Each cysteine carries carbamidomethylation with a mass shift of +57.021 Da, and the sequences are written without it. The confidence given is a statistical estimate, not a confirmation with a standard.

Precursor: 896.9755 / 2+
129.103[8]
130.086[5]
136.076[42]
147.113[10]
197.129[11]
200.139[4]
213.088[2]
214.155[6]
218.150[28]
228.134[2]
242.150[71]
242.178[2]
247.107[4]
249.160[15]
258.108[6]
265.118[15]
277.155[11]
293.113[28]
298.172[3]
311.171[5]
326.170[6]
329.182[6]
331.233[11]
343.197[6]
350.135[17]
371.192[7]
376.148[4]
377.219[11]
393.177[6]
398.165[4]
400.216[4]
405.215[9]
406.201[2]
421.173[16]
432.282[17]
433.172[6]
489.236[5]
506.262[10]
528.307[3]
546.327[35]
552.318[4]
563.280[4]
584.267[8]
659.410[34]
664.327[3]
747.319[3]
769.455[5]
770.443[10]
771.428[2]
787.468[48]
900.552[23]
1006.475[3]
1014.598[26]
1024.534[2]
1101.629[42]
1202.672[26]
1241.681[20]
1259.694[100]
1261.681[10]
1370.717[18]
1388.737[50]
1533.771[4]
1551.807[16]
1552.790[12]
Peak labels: 147.113 y1 +K; 218.150 y2 +A; 331.233 y3 +I; 432.282 y4 +T; 546.327 y5 +N; 659.410 y6 +L; 787.468 y7 +Q; 900.552 y8 +I; 1014.598 y9 +N; 1101.629 y10 +S; 1202.672 y11 +T; 1259.694 y12 +G; 1388.737 y13 +E; 1551.807 y14 +Y; 242.150 b3 +GAI; 405.215 b4 +Y; 1006.475 b10; 129.103 y1-H2O; 130.086 y1-NH3; 200.139 y2-H2O; 769.455 y7-H2O; 770.443 y7-NH3; 1241.681 y12-H2O; 1370.717 y13-H2O; 214.155 a3; 377.219 a4; 228.134 int(NI); 249.160 int(IY-CO); 265.118 int(YE-CO); 277.155 int(IY); 293.113 int(YE); 311.171 int(LNT-H2O); 329.182 int(LNT); 350.135 int(YEG); 406.201 int(IYE); 136.076 Imm-Y
Suggested sequence: GAIYEGTSNIQLNTIAK (confidence 99%)
Formula: C78H129N21O27
Monoisotopic mass: 1791.9367 Da
Share of listed intensity explained: 83%
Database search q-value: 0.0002
Observed mass: 1791.936 Da
Residues whose order the peaks leave open: G1-I3

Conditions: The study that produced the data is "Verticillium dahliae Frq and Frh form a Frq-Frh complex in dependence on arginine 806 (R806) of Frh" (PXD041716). Sample organism: Verticillium dahliae JR2. The proteins underwent trypsin digestion. The instrument was Q Exactive HF. These are deconvoluted peaks, so an ion of higher charge, the precursor included, can appear at its 1+ m/z.